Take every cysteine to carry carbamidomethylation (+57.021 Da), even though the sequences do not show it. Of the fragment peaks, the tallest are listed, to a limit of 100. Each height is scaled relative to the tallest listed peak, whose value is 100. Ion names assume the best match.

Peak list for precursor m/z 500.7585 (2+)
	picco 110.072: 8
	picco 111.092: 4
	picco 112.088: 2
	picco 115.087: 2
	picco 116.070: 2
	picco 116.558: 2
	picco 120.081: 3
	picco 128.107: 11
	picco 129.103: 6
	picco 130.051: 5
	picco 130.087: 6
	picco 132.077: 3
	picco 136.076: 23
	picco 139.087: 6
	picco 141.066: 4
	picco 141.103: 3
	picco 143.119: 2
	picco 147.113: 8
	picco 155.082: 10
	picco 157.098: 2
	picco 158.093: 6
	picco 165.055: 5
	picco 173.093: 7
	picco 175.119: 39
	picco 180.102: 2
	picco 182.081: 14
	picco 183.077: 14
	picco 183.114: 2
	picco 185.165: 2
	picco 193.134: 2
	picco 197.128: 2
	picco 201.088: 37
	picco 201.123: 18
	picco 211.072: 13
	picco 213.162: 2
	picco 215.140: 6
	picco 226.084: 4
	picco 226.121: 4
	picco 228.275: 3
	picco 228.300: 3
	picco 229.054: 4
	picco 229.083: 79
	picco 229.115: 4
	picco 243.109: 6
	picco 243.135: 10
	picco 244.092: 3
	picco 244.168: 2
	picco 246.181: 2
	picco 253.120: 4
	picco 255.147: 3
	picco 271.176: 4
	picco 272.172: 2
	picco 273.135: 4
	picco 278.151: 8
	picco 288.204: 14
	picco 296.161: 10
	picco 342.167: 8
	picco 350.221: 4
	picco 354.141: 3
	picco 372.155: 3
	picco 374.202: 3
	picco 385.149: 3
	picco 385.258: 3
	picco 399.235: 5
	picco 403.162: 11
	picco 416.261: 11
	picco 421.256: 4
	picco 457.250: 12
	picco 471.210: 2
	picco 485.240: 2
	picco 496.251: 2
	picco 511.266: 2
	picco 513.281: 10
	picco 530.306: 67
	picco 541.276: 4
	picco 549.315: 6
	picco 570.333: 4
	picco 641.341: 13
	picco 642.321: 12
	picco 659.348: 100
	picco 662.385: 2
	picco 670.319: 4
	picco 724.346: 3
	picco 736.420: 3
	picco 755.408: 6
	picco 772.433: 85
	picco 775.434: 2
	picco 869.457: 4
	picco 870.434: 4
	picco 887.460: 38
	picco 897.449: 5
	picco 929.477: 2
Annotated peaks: 175.12 = y1 +R, 288.20 = y2 +L, 416.26 = y3 +Q, 530.31 = y4 +N, 659.35 = y5 +E, 772.43 = y6 +L, 887.46 = y7 +D, 229.08 = b2 +[Acetyl]-AD, 342.17 = b3 +L, 471.21 = b4 +E, 158.09 = y1-17, 271.18 = y2-17, 399.24 = y3-17, 513.28 = y4-17, 641.34 = y5-18, 642.32 = y5-17, 755.41 = y6-17, 869.46 = y7-18, 870.43 = y7-17, 211.07 = b2-18, 201.09 = a2, 215.14 = internal-LE-28, 226.08 = internal-EN-18, 243.11 = internal-NQ, 243.14 = internal-LE, 244.09 = internal-EN, 354.14 = internal-ENQ-18, 372.16 = internal-ENQ, 485.24 = internal-LENQ, 112.09 = immonium R-17
Interpretation: [Acetyl]-ADLENQLR
Reliability: 0.85
Molecular formula: C41H69N13O16 | Theoretical neutral mass: 999.4985 Da | Error: +3.9 ppm | Intensity explained: 65% | Bond coverage: 7 of 7 | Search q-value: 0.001

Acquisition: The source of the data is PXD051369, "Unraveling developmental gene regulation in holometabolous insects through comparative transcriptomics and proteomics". Species sampled: Bombyx mori. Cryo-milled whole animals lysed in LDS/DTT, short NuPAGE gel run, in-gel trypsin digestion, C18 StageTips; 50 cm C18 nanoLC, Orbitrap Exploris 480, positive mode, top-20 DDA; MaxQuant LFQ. Conditions of this sample: material: whole animal; time: pupa, day 3 post-pupation; stage: pupa. The peptides result from digestion with trypsin. Recorded with HCD fragmentation (instrument: Orbitrap Exploris 480).